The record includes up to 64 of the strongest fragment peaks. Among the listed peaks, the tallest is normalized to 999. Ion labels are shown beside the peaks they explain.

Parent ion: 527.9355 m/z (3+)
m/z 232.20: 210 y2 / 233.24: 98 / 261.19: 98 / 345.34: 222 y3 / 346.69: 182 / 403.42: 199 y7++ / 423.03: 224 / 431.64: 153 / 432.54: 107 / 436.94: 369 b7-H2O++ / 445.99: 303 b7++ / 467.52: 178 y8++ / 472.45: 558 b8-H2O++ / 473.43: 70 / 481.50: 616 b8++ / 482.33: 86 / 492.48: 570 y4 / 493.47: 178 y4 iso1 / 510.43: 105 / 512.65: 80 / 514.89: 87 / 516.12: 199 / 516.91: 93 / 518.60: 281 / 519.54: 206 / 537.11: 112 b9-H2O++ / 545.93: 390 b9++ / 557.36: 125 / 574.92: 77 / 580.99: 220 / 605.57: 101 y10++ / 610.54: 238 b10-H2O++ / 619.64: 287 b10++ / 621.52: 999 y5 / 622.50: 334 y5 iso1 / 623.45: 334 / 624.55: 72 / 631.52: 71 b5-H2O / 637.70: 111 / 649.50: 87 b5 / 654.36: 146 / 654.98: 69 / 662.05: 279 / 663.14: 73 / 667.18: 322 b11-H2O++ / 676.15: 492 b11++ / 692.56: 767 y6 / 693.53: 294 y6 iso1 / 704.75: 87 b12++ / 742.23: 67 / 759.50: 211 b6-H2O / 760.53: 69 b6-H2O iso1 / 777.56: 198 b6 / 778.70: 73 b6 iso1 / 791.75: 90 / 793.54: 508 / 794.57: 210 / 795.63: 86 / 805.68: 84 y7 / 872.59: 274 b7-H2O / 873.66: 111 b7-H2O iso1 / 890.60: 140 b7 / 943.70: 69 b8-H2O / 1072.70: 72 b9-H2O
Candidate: EKDFEQIAEFLGR
Assignment confidence: 0.99
Mods: none | Calculated monoisotopic mass: 1580.7835 Da | Error: +0.8 ppm | Cleavages seen: 9 of 12 | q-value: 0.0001

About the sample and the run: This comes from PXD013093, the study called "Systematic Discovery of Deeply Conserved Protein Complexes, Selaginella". The analysed material came from Selaginella moellendorffii. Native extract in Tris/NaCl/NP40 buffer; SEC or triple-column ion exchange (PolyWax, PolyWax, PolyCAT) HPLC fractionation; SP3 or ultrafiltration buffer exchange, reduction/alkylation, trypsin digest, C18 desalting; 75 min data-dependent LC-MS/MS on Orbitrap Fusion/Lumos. The peptides come from proteins digested with trypsin. The mass spectrometer was Orbitrap Fusion Lumos. Fragment tolerance: 0.5 m/z.